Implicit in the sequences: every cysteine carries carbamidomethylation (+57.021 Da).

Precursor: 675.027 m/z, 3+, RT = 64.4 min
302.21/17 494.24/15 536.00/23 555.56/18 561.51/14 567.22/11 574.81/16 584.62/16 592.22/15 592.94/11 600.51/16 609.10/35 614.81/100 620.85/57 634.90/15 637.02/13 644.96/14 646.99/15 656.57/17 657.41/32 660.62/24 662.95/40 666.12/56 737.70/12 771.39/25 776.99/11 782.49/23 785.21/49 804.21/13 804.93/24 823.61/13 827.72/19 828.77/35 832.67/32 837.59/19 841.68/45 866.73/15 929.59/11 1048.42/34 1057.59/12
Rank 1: TAEREIVRDIKEKLCY
Reliability: 0.75
Neutral mass: 2022.059 Da
Fragment assignments:
302.21,b3
536.00,b9²⁺
561.51,b14³⁺
574.81,y13³⁺
592.22,b10²⁺
614.81,b15³⁺
656.57,b11²⁺
771.39,a7
782.49,b7-NH3
785.21,b13²⁺
832.67,b14-H2O²⁺
841.68,b14²⁺

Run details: The sample comes from Homo sapiens. Recorded for this sample: method: Orbitrap Fusion Lumos, chymotrypsin digest, CID. The protease used was chymotrypsin. Ions fragmented via CID. MS2 resolution: low (0.5 m/z tolerance).